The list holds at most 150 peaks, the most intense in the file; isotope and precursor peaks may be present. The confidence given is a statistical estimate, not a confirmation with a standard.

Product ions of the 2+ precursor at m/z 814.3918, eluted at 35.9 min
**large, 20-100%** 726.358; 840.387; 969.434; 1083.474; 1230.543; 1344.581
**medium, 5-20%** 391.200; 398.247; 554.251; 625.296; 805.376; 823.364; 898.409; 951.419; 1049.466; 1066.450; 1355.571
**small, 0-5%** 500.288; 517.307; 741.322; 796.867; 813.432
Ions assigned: 1083.47 [y(9)], 1230.54 [y(10)], 1344.58 [y(11)], 969.43 [y(8)], 840.39 [y(7)], 726.36 [y(6)], 625.30 [y(5)], 1066.45 [y(9)-17], 554.25 [y(4)], 391.20 [y(3)], 805.38 [prec-18(2+)], 951.42 [y(8)-18], 398.25 [b(4)], 823.36 [y(7)-17]
Matches:
1. LGLNFNENTAYTDR, secure, 99%
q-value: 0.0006; Order not fixed by the main ion series: L1-L3, T12-R14

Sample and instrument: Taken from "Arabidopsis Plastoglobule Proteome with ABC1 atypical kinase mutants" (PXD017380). In terms of species, the sample is from Arabidopsis thaliana. The sample: strain: Col-0; time: 2.5 weeks growth; medium: soil, 16 hour photoperiod. Enzyme used for proteolysis: trypsin. The mass spectrometer used for acquisition was Q Exactive.